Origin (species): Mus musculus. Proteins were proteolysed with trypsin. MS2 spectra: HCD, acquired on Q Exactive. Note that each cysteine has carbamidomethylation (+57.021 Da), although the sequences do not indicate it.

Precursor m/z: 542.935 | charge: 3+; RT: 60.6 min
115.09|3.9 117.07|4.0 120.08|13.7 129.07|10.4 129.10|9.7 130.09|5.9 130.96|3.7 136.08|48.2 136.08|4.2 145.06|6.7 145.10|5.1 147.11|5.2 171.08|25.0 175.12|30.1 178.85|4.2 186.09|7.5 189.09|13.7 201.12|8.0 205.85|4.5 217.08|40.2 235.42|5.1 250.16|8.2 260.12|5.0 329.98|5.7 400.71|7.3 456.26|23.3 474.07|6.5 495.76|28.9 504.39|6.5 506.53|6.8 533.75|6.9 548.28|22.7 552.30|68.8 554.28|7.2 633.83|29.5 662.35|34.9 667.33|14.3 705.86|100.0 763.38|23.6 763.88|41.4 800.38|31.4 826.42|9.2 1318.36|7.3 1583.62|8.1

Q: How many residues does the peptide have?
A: A total of 15 residues.

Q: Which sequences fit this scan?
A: TDSGYLFSGSRPPSR, probability 0.99

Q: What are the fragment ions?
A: y1 = 175.12, y4 = 456.26, y9++ = 495.76, y10++ = 552.30, y11++ = 633.83, y12++ = 662.35, y13++ = 705.86, y14++ = 763.38, b2 = 217.08, y8-NH3 = 826.42, a2 = 189.09, internal SG = 145.06, Imm-F = 120.08, Imm-Y = 136.08, y14++ isotope = 763.88

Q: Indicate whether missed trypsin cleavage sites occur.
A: Zero.

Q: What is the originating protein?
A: Transmembrane protein 201 (Tmem201, A2A8U2), residues 464 to 478.